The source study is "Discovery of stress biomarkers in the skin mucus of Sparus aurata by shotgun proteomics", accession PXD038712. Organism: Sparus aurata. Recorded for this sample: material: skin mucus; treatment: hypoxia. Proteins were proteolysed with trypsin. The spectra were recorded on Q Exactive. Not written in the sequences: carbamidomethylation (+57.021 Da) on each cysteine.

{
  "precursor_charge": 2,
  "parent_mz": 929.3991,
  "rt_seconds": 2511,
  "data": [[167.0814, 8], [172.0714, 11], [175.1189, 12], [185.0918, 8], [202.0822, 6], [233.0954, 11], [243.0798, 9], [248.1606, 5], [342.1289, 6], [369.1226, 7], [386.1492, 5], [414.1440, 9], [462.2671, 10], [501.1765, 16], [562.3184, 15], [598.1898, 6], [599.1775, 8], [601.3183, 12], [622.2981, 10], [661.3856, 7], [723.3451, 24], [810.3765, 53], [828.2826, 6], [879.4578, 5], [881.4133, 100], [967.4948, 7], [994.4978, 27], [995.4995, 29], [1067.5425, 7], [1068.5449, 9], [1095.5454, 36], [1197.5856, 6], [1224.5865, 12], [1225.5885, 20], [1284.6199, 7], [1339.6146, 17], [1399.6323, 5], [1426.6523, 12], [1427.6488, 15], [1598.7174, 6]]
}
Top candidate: EMGNSDETIASTCSTVR [0.99]
Molecular formula: C71H120N22O32S2 | Calculated mass: 1856.7880 Da | Error: -2.4 ppm | Explained intensity: 72% | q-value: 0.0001 | Order not fixed by the main ion series: E1-N4, S14-V16
Explained peaks:
int(GN) 172.07
y1 175.12
int(NS) 202.08
a2 233.10
b2-18 243.08
b4-18 414.14
y4 462.27
b5-18 501.18
y5 622.30
y6 723.35
y7 810.38
y8 881.41
y9 994.50
y9 M+1 995.50
y10 1095.55
y11 1224.59
y12 1339.61
y13 1426.65
y13 M+1 1427.65
Apparently also in the isolation window: LNDNDSETSSMVGGTVTK, charge 2, m/z 927.92; its peaks: y2 248.16, y6 562.32, y7 661.39, y9 879.46, y11 1067.54